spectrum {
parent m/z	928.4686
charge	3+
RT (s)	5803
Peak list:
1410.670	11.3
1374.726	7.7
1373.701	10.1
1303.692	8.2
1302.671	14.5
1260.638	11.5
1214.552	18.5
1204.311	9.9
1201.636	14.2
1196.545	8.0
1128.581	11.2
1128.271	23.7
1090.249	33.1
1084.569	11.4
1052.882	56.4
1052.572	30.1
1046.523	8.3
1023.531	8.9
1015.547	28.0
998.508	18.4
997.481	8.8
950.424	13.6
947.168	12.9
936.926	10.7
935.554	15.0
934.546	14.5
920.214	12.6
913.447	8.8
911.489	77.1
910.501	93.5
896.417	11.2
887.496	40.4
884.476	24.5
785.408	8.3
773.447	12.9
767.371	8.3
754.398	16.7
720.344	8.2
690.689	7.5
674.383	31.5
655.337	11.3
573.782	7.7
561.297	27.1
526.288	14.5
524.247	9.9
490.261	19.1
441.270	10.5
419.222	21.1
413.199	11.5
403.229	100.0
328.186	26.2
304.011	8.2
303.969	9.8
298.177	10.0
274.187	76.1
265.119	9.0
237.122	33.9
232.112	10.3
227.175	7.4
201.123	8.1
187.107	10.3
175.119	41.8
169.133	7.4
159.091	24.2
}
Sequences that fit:
#1 TYPEWHVATEPVATWQNVLAAGSQK	high, 99%
Elemental formula: C127H187N33O38
Monoisotopic mass: 2782.3715 Da
Precursor mass error: +4.5 ppm
Intensity explained: 28%
Backbone bonds with an ion: 12 of 24
Protein match: Deoxyguanosine kinase (DGUOK, A0AAA9SB42)
Protein positions: 92-116
Species: Bos taurus
Neutral mass: 2782.384 Da
Residues whose order the peaks leave open: T1-Y2, P3-E10, P11-V12, G22-K25
Fragment matches: imm W 159.091 | a2 237.122 | b2 265.119 | y4 419.222 | y5 490.261 | y6 561.297 | y7 674.383 | internal PEWHVA 720.344 | y8 773.447 | y15^2 785.408 | y9 887.496 | y10-NH3 998.508 | y10 1015.547 | b10-H2O 1196.545 | y11 1201.636 | b10 1214.552 | y12 1302.671 | y13 1373.701 | b12 1410.670

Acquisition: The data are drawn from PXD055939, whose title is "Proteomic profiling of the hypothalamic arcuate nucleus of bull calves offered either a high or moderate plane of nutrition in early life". The sample originates from Bos taurus. Sample details: material: hypothalamic arcuate nucleus. For digestion, trypsin was used. Fragment spectra were generated by HCD and measured on Q Exactive HF.